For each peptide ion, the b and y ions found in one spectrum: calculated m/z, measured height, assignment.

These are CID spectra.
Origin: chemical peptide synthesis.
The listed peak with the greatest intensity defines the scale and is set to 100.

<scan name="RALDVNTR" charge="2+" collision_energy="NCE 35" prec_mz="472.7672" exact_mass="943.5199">
<x>175.119 228.146 245.143 276.167 278.166 335.188 341.230 359.198 385.711 390.210 394.717 456.257 489.278 555.325 604.305 669.368 717.389 770.416 788.426</x>
<rel_int>9.0 1.4 0.5 2.5 0.2 0.4 3.4 2.7 2.7 1.8 2.7 100.0 94.2 8.3 5.0 14.7 8.3 10.7 16.6</rel_int>
<ion>"y1" "b2" "y4++" "y2" "b5++" "b6++" "b3" "y6++" "b7++" "y3" "y7++" "b4" "y4" "b5" "y5" "b6" "y6" "b7" "y7"</ion>
</scan>

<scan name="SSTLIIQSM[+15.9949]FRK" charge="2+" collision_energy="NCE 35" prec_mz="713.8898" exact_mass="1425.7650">
<x>276.119 303.214 389.203 406.708 450.282 463.250 502.287 519.792 576.334 597.318 615.371 626.858 640.837 670.374 684.350 743.430 812.408 830.462 925.492 977.497 1038.576 1124.566 1151.661 1252.708 1280.667</x>
<rel_int>5.4 4.5 19.4 1.6 8.2 4.3 25.4 7.1 11.7 16.8 11.3 20.5 6.3 5.9 50.8 1.9 58.3 2.9 100.0 0.9 35.5 0.6 4.7 1.3 7.6</rel_int>
<ion>"b3" "y2" "b4" "y6++" "y3" "y7++" "b5" "y8++" "y9++" "y4" "b6" "y10++" "b11++" "y11++" "y5" "b7" "y6" "b8" "y7" "b9" "y8" "b10" "y9" "y10" "b11"</ion>
</scan>

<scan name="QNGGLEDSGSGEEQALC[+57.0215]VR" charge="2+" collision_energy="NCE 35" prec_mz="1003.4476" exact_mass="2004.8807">
<x>300.130 357.152 434.218 470.236 531.256 547.302 574.772 599.278 603.283 618.339 704.312 714.305 746.398 768.833 801.337 825.375 853.886 858.359 875.440 882.397 939.418 945.391 1004.483 1061.504 1131.455 1148.536 1205.558 1260.497 1292.590 1388.556 1407.617 1459.593 1536.659 1572.677 1649.744 1706.765 1732.708 1763.786 1831.776</x>
<rel_int>0.4 3.1 81.8 2.5 1.4 48.8 0.9 5.1 1.1 46.3 2.6 10.6 55.5 5.9 7.0 33.5 4.0 2.9 55.5 22.2 16.2 7.8 0.2 61.8 10.1 26.5 69.8 9.2 100.0 8.6 90.0 6.0 34.4 16.1 3.7 3.6 3.7 11.9 9.9</rel_int>
<ion>"b3" "b4" "y3" "b5" "y9++" "y4" "y10++" "b6" "y11++" "y5" "y13++" "b7" "y6" "y14++" "b8" "y15++" "y16++" "b9" "y7" "y17++" "y18++" "b10" "y8" "y9" "b12" "y10" "y11" "b13" "y12" "b14" "y13" "b15" "y14" "b16" "y15" "y16" "b17" "y17" "b18"</ion>
</scan>

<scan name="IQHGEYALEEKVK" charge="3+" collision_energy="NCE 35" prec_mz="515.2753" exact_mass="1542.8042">
<x>147.113 190.108 242.150 246.181 252.163 283.140 316.684 364.672 373.226 374.276 379.209 400.190 408.745 436.230 456.732 490.277 503.319 521.254 554.798 565.273 583.309 585.775 632.361 651.838 699.357 715.867 728.336 745.445 799.373 816.483 912.457 979.546 1041.500 1108.589 1165.610 1170.543</x>
<rel_int>1.1 0.1 14.2 2.9 2.0 1.7 2.0 2.6 15.6 9.0 7.3 7.4 5.6 5.8 8.3 12.1 54.2 0.6 1.1 4.1 23.2 5.0 30.4 100.0 15.8 5.9 6.6 21.0 22.2 4.2 3.7 1.0 1.5 0.3 0.8 1.2</rel_int>
<ion>"y1" "b3++" "b2" "y2" "y4++" "b5++" "y5++" "b6++" "y6++" "y3" "b3" "b7++" "y7++" "b4" "b8++" "y8++" "y4" "b9++" "y9++" "b5" "y10++" "b10++" "y5" "y11++" "b12++" "y12++" "b6" "y6" "b7" "y7" "b8" "y8" "b9" "y9" "y10" "b10"</ion>
</scan>

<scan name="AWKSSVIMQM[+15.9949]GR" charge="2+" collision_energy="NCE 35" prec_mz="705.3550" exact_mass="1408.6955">
<x>232.140 258.124 330.179 376.183 379.176 386.219 452.241 469.233 473.251 507.234 512.749 516.271 560.283 576.797 589.788 618.299 638.275 659.351 669.836 751.359 772.435 850.427 903.476 937.459 1024.491 1031.534 1152.586 1178.570 1235.591</x>
<rel_int>1.3 9.8 0.9 1.3 5.6 7.5 1.0 1.9 16.4 16.8 1.5 2.8 8.4 98.1 2.3 4.1 47.6 34.0 14.6 59.4 23.0 24.6 12.2 38.5 100.0 6.2 10.9 2.9 5.2</rel_int>
<ion>"y2" "b2" "b6++" "y6++" "y3" "b3" "b8++" "y8++" "b4" "y4" "y9++" "b9++" "b5" "y10++" "b10++" "b11++" "y5" "b6" "y11++" "y6" "b7" "y7" "b8" "y8" "y9" "b9" "y10" "b10" "b11"</ion>
</scan>

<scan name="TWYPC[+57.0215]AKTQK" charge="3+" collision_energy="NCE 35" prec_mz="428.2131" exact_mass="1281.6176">
<x>147.113 252.661 275.171 288.134 288.179 368.195 376.219 416.721 451.198 454.210 498.253 504.314 504.734 548.250 568.763 575.351 591.292 708.281 735.382 779.318 832.435 907.413 1008.461</x>
<rel_int>0.2 0.1 0.1 20.6 20.6 1.2 0.4 8.9 1.1 0.1 100.0 0.5 0.3 0.4 0.3 0.2 5.8 0.1 0.3 0.1 0.3 0.1 0.1</rel_int>
<ion>"y1" "y4++" "y2" "b2" "y5++" "y6++" "y3" "y7++" "b3" "b7++" "y8++" "y4" "b8++" "b4" "b9++" "y5" "y9++" "b5" "y6" "b6" "y7" "b7" "b8"</ion>
</scan>